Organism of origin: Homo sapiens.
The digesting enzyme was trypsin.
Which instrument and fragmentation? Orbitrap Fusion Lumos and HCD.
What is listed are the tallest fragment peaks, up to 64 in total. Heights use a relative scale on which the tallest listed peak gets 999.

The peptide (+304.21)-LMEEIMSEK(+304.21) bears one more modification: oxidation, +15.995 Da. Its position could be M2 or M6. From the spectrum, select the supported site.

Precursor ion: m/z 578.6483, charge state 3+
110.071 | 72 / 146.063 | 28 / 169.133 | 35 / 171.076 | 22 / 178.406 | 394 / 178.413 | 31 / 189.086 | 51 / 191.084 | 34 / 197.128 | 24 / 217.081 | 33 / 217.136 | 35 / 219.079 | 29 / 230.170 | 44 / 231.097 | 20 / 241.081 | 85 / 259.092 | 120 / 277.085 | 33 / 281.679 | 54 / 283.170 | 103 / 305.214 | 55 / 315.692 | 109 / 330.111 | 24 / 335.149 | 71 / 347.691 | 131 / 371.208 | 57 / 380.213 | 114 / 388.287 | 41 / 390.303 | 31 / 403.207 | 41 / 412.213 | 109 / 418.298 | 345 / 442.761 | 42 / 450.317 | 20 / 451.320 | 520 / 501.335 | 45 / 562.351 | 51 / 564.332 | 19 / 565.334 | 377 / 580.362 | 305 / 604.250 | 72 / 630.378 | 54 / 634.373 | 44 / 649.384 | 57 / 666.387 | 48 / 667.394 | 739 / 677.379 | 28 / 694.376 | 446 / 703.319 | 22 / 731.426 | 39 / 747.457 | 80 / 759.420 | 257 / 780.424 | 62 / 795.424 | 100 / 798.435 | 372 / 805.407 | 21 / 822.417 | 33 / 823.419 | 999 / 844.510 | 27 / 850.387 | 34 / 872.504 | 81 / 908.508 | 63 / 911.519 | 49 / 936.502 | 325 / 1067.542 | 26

The peptide is (+304.21)-LM(+15.99)EEIMSEK(+304.21), with the modification on M2. Agreement with b2 at 565.334, b3 at 694.376 and b4 at 823.419 is found for M2 but not for M6.

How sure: 99%
Annotation: 189.086 -> int SE-28, 191.084 -> int MS-28, 217.081 -> int SE, 219.079 -> int MS, 231.097 -> int EE-28, 241.081 -> int EE-18, 259.092 -> int EE, 277.085 -> int M(+15.99)E, 281.679 -> y2-18(2+), 305.214 -> tag ion, 390.303 -> a1, 418.298 -> b1, 451.320 -> y1, 501.335 -> b2-64, 562.351 -> y2-18, 565.334 -> b2, 580.362 -> y2, 630.378 -> b3-64, 649.384 -> y3-18, 666.387 -> a3, 667.394 -> y3, 694.376 -> b3, 759.420 -> b4-64, 780.424 -> y4-18, 795.424 -> a4, 798.435 -> y4, 805.407 -> b4-18, 823.419 -> b4, 872.504 -> b5-64, 908.508 -> a5, 911.519 -> y5, 936.502 -> b5, 1067.542 -> b6